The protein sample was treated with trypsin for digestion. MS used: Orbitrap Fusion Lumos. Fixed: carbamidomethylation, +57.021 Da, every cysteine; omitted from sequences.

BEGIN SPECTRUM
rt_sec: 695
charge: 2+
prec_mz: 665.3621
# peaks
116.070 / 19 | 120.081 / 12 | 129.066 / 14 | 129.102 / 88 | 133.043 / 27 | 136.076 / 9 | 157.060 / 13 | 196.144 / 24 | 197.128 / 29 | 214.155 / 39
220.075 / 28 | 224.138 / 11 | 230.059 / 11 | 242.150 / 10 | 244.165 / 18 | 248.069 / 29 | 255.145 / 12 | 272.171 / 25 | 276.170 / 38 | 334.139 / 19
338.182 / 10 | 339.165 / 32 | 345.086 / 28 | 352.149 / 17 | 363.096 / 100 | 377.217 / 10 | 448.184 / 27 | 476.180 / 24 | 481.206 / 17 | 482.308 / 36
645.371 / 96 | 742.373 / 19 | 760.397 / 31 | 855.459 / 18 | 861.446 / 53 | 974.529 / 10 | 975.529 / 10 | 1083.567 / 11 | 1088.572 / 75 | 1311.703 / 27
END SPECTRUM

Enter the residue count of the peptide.
Residues: 11.

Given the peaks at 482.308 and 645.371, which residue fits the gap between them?
The distance between the peaks is 163.063, which fits the residue mass of tyrosine (Y), 163.063.

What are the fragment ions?
  272.171 y(2) +PR
  482.308 y(4) +PI
  645.371 y(5) +Y
  760.397 y(6) +D
  861.446 y(7) +T
  974.529 y(8) +L
  1088.572 y(9) +N
  242.150 b(2) +QI
  255.145 y(2)-NH3
  224.138 b(2)-H2O
  338.182 b(3)-H2O
  339.165 b(3)-NH3
  214.155 a(2)
  136.076 imm(Y)
  975.529 y(8) 13C

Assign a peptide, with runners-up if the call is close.
QINLTDYPIPR
Confidence in the match: 0.99
Probably co-isolated: CSDIISYTFKP/2 at m/z 665.82, with y(1) 116.070, y(2) 244.165, b(2) 248.069, b(3) 363.096, b(4) 476.180, y(6) 742.373, y(7) 855.459, y(9) 1083.567